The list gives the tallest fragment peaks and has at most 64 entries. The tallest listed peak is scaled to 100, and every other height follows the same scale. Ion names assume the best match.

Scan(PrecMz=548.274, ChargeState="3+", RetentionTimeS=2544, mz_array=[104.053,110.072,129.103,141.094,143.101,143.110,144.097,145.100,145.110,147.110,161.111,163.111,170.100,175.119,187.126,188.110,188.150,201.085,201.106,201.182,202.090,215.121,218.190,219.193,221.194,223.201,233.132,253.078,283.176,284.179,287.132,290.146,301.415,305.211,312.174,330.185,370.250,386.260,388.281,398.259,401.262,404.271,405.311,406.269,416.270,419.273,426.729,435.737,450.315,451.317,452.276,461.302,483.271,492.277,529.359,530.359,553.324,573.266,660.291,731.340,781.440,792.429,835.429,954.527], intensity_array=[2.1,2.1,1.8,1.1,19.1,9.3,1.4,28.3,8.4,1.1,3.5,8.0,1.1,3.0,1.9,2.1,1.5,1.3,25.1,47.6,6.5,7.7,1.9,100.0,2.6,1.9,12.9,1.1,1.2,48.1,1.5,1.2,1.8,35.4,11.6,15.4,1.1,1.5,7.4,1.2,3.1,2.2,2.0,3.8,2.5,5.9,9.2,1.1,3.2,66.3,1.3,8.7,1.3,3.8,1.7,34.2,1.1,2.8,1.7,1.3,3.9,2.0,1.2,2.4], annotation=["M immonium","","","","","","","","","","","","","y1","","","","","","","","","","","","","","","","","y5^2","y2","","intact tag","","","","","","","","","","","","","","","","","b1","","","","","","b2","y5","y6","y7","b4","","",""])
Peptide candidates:
1) [iTRAQ8plex]-FTLDMASPEGDR (confidence 90%)
Modifications: an iTRAQ 8-plex tag on the N-terminus | Theoretical neutral mass: 1641.7975 Da | Intensity explained: 9% | Backbone bonds with an ion: 8 of 11

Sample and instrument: Sample from Penaeus vannamei. Recorded for this sample: material: hepatopancreas; treatment: white spot syndrome virus infection; time: 12 h post infection. Proteins were cut into peptides with trypsin. Source instrument: Q Exactive HF.